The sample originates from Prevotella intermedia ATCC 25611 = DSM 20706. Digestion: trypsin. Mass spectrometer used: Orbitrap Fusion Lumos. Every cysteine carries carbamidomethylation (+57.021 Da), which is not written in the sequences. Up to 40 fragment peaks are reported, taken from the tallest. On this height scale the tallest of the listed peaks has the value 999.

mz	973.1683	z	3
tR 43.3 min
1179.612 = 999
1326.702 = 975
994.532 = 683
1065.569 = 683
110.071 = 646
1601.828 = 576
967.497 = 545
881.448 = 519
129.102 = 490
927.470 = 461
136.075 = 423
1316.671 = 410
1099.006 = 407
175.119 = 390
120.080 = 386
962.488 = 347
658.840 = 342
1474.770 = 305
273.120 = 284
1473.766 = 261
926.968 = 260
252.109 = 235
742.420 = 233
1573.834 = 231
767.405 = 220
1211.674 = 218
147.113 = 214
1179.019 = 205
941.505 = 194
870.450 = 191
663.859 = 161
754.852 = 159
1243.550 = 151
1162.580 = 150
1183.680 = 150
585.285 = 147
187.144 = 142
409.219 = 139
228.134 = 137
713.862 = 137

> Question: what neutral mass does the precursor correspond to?
Subtract 1.00728 from the m/z and multiply the result by 3: 2916.483 Da.

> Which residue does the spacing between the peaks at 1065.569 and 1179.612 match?
They sit 114.043 apart, and that matches asparagine (N) (residue mass 114.043).

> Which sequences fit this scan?
* TGNISLRPSATIDFQHNALNSSLASFR | confident

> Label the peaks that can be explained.
y11 1179.612
b13 1326.702
y9 994.532
y10 1065.569
H immonium 110.071
b15 1601.828
precursor-NH3³⁺ 967.497
y8 881.448
b17²⁺+i 927.470
y12 1316.671
y1 175.119
F immonium 120.080
b18²⁺ 962.488
y12²⁺ 658.840
b14+i 1474.770
b3 273.120
b14 1473.766
b17²⁺ 926.968
internal HN 252.109
b7 742.420
a15 1573.834
y7 767.405
b12 1211.674
b13²⁺ 663.859
y11-NH3 1162.580
a12 1183.680
internal PSATID 585.285
y3 409.219
internal NI 228.134
y13-H2O²⁺ 713.862

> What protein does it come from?
TonB-dependent receptor (CTI16_01090, A0AAJ3RJ62), residues 558 to 584; number of other genes with the same peptide: 4.

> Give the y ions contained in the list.
y1, y3, y7, y8, y9, y10, y11 and y12.

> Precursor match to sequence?
The error is -0.4 ppm relative to the theoretical m/z of 973.1687.

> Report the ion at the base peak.
m/z 1179.612 represents y11, namely the last 11 residues (NALNSSLASFR), charge 1+.